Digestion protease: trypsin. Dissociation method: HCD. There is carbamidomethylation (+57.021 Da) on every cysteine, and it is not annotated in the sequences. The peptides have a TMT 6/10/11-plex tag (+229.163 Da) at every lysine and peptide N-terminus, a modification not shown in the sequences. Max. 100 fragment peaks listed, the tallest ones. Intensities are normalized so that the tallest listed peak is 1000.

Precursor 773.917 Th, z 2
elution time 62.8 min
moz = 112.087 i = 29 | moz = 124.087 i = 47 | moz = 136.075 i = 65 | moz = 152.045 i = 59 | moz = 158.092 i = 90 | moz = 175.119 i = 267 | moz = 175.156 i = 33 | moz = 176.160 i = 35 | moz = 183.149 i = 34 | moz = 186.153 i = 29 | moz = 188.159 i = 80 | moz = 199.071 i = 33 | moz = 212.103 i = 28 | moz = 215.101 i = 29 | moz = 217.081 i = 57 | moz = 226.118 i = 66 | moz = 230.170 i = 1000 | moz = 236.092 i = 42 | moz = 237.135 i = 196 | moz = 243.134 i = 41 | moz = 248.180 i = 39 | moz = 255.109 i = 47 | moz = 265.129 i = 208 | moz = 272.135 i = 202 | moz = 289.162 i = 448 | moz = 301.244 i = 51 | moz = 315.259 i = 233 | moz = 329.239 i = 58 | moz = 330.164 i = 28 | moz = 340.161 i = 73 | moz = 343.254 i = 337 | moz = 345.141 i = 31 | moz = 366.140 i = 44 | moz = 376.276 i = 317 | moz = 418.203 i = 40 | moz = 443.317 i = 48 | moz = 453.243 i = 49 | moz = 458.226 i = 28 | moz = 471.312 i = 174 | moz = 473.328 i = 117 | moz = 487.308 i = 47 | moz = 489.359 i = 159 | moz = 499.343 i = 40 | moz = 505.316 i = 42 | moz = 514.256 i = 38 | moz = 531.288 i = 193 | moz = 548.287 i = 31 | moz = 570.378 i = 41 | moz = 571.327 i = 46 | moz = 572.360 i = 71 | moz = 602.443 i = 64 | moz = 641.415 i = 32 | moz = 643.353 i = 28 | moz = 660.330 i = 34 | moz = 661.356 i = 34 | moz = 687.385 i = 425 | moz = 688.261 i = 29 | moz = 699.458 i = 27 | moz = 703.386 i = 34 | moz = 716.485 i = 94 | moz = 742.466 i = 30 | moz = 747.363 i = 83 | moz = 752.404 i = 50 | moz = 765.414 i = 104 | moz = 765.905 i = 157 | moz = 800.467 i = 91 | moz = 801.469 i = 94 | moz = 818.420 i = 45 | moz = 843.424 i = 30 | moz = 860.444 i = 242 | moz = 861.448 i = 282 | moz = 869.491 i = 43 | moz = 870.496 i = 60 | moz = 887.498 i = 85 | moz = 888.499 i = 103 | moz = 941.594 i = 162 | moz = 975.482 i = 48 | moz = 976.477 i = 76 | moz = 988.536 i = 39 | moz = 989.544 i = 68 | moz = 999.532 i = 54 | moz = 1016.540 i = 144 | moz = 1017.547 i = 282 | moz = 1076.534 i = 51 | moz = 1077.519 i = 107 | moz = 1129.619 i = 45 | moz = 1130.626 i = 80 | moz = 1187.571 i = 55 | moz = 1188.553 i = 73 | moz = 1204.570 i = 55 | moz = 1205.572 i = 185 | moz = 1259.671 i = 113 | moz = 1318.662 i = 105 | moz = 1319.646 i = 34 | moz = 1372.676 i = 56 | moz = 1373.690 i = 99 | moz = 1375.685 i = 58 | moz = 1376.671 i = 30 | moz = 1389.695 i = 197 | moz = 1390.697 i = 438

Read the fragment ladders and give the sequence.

Converting the precursor at m/z 773.917 (2+) to neutral mass gives 1545.819 Da.

Reading from the C-terminal end, the y series starts at water plus a proton (19.018):
y1 175.119: +156.101 = R
y2 289.162: +114.043 = N
y3 418.203: +129.041 = E
y4 531.288: +113.085 = L/I
y5 660.330: +129.042 = E
y6 747.363: +87.033 = S
y7 860.444: +113.081 = L/I
y8 975.482: +115.038 = D
y10 1204.570: +229.088 = maybe D + N, or Q + T; order not shown
Difference between MH+ and the last y ion: 342.26 = L/I with the terminal +229.16

b ladder from the N-terminus, baseline proton = 1.007:
b1 343.254: +342.247 = L/I with the terminal +229.16
b2 471.312: +128.058 = Q
b3 572.360: +101.048 = T
b4 687.385: +115.025 = D
b5 800.467: +113.082 = L/I
b6 887.498: +87.031 = S
b7 1016.540: +129.042 = E
b8 1129.619: +113.079 = L/I
Gap between the last b ion and the whole peptide (MH+, less water): 399.20 = an unread stretch

Spectrum assigned to LQTDISELENR (calc. 1545.820 Da). The mass differences alone cannot distinguish L from I.

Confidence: 0.99
Peak identities:
- R-NH3 immonium, 112.087
- y1-NH3, 158.092
- y1, 175.119
- tag ion, 230.170
- y2-NH3, 272.135
- y2, 289.162
- a1, 315.259
- int(TDI), 330.164
- b1, 343.254
- int(QTD), 345.141
- y3, 418.203
- a2, 443.317
- int(QTDI), 458.226
- b2, 471.312
- y4-NH3, 514.256
- y4, 531.288
- b3, 572.360
- y5, 660.330
- b4, 687.385
- y6, 747.363
- b5, 800.467
- b5 iso1, 801.469
- y7-NH3, 843.424
- y7, 860.444
- b6-H2O, 869.491
- b6, 887.498
- y8, 975.482
- b7, 1016.540
- b8, 1129.619
- y10, 1204.570